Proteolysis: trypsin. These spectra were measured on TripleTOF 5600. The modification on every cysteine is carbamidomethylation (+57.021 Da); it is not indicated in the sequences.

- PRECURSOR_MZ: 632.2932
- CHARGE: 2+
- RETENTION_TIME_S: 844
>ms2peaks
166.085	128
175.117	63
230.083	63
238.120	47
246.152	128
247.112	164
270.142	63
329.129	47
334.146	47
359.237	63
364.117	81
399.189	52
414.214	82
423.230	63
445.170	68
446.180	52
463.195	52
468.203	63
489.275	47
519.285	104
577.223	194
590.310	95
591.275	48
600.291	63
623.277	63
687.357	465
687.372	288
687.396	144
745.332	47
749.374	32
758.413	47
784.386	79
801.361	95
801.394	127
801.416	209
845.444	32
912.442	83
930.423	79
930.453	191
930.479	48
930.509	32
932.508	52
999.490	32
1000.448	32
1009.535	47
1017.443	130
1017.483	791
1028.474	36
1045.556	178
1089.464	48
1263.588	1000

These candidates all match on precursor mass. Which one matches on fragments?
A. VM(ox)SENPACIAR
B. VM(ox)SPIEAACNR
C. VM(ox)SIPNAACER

It's A: VM(ox)SENPACIAR. The number of matched b and y ions is 14 for A, 7 for B and 6 for C.

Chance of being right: 0.99
Fragment annotation: 175.117 [y1] | 246.152 [y2] | 247.112 [b2] | 270.142 [b3-CH4SO] | 329.129 [PAC internal] | 334.146 [b3] | 359.237 [y3] | 364.117 [M(ox)SE internal] | 399.189 [b4-CH4SO] | 445.170 [b4-H2O] | 463.195 [b4] | 577.223 [b5] | 590.310 [y5] | 600.291 [precursor-CH4SO 2+] | 623.277 [precursor-H2O 2+] | 687.357 [y6] | 745.332 [b7] | 784.386 [y7-NH3] | 801.394 [y7] | 912.442 [y8-H2O] | 930.453 [y8] | 1000.448 [y9-NH3] | 1017.483 [y9] | 1089.464 [b10] | 1263.588 [precursor]